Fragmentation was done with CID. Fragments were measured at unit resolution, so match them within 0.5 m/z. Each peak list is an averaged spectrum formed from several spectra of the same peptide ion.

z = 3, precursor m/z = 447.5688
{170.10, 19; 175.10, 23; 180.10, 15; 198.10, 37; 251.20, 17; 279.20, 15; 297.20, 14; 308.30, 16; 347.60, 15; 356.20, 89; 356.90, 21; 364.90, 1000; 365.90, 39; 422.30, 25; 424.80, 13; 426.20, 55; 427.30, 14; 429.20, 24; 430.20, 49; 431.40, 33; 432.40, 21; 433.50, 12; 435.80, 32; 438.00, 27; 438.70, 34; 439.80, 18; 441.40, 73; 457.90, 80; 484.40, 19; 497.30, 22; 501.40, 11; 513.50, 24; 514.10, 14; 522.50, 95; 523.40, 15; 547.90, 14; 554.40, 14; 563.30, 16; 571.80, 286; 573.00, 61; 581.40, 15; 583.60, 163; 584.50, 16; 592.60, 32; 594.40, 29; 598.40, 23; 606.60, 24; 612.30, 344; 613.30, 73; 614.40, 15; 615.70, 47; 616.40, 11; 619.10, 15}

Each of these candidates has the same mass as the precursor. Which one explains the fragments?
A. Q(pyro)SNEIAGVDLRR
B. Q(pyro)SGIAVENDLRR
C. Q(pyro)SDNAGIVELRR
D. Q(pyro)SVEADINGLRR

Select D (Q(pyro)SVEADINGLRR). Matching the b and y ions to the spectrum gives 4 for A, 5 for B, 6 for C and 13 for D.

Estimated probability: 99%
Peaks accounted for: {"y1": 175.10, "y6-NH3++ or y6-H2O++": 356.20, "y6++": 364.90, "y7++": 422.30, "y8++": 457.90, "y9++": 522.50, "y10++": 571.80, "b11++": 583.60}